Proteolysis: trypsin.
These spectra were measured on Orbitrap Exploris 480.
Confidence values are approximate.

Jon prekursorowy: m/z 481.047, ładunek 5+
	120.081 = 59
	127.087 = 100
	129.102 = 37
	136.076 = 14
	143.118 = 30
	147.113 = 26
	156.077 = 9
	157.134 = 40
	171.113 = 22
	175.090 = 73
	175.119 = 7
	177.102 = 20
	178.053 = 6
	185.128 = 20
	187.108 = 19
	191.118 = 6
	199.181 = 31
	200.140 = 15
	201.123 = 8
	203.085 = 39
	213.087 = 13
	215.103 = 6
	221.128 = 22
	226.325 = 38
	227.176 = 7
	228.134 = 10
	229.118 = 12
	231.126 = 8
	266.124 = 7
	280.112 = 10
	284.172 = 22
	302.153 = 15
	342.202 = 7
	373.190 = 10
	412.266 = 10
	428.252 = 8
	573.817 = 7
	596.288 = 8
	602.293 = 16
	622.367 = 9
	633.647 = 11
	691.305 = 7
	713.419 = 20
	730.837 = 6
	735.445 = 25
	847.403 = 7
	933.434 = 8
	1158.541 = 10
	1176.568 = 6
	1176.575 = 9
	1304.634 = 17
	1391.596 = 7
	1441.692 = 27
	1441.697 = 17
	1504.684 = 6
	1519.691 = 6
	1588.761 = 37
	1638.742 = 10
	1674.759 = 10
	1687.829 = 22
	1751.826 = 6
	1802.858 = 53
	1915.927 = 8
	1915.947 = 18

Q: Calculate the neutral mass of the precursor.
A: 2400.199 Da. Working: subtract the proton mass 1.00728 from the m/z, then multiply by 5.

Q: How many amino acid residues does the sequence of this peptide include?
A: It has 21 residues.

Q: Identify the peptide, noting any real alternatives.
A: AMVALIDVFHQYSGREGDKHK (0.99)

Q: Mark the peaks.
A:
147.11  y1
284.17  y2
412.27  y3
1176.58  y10
1304.63  y11
1441.69  y12
1588.76  y13
1687.83  y14
1802.86  y15
1915.95  y16
203.09  b2
302.15  b3
373.19  b4
129.10  y1-H2O
175.09  a2
342.20  internal-LID
120.08  imm(F)
136.08  imm(Y)

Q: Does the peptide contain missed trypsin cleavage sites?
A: 2 altogether: after R15 and K19.